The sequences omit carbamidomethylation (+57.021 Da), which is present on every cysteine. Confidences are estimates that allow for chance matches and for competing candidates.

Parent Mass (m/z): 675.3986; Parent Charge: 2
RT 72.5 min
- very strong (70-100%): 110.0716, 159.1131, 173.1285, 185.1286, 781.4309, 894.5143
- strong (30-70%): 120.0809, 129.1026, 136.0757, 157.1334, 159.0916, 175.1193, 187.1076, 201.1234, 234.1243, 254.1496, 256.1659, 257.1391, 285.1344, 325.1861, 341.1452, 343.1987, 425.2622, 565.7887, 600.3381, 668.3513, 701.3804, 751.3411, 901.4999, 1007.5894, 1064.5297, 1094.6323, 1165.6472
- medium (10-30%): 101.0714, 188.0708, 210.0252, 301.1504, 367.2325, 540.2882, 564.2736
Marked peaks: 175.12 y1 +R, 425.26 y3 +HI, 540.29 y4 +D, 668.35 y5 +Q, 781.43 y6 +L, 894.51 y7 +L, 1007.59 y8 +I, 1094.63 y9 +S, 185.13 b2 +AL, 256.17 b3 +A, 343.20 b4 +S, 325.19 b4-18, 157.13 a2, 173.13 SI-28 internal, 201.12 SI internal, 101.07 immonium Q, 110.07 immonium H
Top hit: ALASILLQDHIR [0.99]
PTMs: none
Calculated mass: 1348.7827 Da
Matched intensity: 51%
Cleavages seen: 9 of 11
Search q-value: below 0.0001
Residues whose order the peaks leave open: A1-L2, H10-I11
Probable co-eluting peptide: SVNFSLTPNEIK, charge 2, m/z 674.86; its peaks: 187.11 b2, 301.15 b3, 600.34 y5, 701.38 y6, 901.50 y8

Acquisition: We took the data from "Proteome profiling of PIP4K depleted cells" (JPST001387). Sample species: Homo sapiens. Digestion: trypsin. Spectra from Q Exactive.